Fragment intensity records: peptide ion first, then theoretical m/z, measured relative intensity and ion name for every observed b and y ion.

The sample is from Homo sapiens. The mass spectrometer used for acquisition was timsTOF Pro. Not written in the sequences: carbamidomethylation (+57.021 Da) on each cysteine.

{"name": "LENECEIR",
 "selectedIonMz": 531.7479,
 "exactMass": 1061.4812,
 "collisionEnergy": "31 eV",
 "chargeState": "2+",
 "peaks": [[288.203, 45, "y2"], [357.177, 45, "b3"], [577.276, 100, "y4"], [706.319, 45, "y5"], [820.362, 89, "y6"], [949.404, 24, "y7"]]}

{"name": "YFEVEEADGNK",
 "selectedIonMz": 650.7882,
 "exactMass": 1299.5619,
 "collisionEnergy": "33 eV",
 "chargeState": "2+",
 "peaks": [[311.139, 60, "b2"], [433.204, 44, "y4"], [440.182, 55, "b3"], [539.250, 39, "b4"], [633.284, 40, "y6"], [668.293, 54, "b5"], [762.326, 100, "y7"], [797.335, 46, "b6"], [861.395, 33, "y8"], [990.437, 90, "y9"], [1137.506, 55, "y10"]]}

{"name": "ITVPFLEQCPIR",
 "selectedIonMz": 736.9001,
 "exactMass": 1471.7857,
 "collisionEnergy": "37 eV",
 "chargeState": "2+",
 "peaks": [[314.207, 34, "b3"], [385.256, 100, "y3"], [545.286, 31, "y4"], [673.345, 64, "y5"], [802.388, 79, "y6"], [915.472, 47, "y7"], [1062.540, 33, "y8"], [1159.593, 34, "y9"], [1258.661, 10, "y10"]]}

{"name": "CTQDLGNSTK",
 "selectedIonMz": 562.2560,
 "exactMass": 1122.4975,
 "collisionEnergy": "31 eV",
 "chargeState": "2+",
 "peaks": [[335.193, 58, "y3"], [390.144, 47, "b3"], [449.235, 67, "y4"], [505.171, 100, "b4"], [506.257, 34, "y5"], [619.341, 72, "y6"], [734.368, 49, "y7"], [862.427, 63, "y8"], [963.474, 31, "y9"]]}